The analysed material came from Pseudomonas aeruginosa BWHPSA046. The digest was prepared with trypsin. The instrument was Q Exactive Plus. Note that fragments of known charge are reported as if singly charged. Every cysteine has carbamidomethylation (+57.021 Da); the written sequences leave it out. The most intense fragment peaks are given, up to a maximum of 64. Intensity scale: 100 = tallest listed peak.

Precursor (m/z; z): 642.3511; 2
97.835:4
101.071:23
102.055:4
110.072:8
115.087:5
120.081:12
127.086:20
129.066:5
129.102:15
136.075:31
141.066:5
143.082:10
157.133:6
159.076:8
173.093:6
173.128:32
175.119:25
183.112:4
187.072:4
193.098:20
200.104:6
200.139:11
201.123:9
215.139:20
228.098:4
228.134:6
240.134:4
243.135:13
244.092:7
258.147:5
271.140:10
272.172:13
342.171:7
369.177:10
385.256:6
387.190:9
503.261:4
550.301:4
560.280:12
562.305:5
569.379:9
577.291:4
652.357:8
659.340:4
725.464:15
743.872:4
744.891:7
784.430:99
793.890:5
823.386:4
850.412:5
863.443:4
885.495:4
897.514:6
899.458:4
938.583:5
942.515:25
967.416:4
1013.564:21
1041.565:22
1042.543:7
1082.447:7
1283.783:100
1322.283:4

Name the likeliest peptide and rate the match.
1. AAQAGCGVALLPR [99%]

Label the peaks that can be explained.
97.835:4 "?"
101.071:23 "immonium Q"
102.055:4 "?"
110.072:8 "?"
115.087:5 "a2"
120.081:12 "?"
127.086:20 "?"
129.066:5 "?"
129.102:15 "?"
136.075:31 "?"
141.066:5 "?"
143.082:10 "b2"
157.133:6 "?"
159.076:8 "?"
173.093:6 "?"
173.128:32 "?"
175.119:25 "y1"
183.112:4 "?"
187.072:4 "?"
193.098:20 "?"
200.104:6 "?"
200.139:11 "?"
201.123:9 "?"
215.139:20 "?"
228.098:4 "?"
228.134:6 "?"
240.134:4 "?"
243.135:13 "?"
244.092:7 "?"
258.147:5 "?"
271.140:10 "b3"
272.172:13 "y2"
342.171:7 "b4"
369.177:10 "?"
385.256:6 "y3"
387.190:9 "?"
503.261:4 "?"
550.301:4 "?"
560.280:12 "?"
562.305:5 "?"
569.379:9 "y5"
577.291:4 "?"
652.357:8 "?"
659.340:4 "?"
725.464:15 "y7"
743.872:4 "?"
744.891:7 "?"
784.430:99 "?"
793.890:5 "?"
823.386:4 "?"
850.412:5 "?"
863.443:4 "?"
885.495:4 "y8"
897.514:6 "?"
899.458:4 "?"
938.583:5 "?"
942.515:25 "y9"
967.416:4 "?"
1013.564:21 "y10"
1041.565:22 "?"
1042.543:7 "?"
1082.447:7 "?"
1283.783:100 "?"
1322.283:4 "?"

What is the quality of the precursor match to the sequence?
The error is +4.7 ppm relative to the theoretical m/z of 642.3481.

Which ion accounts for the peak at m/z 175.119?
That peak, m/z 175.119, is y1: the last residue (R), charge 1+.

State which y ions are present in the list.
y1, y2, y3, y5, y7, y8, y9 and y10.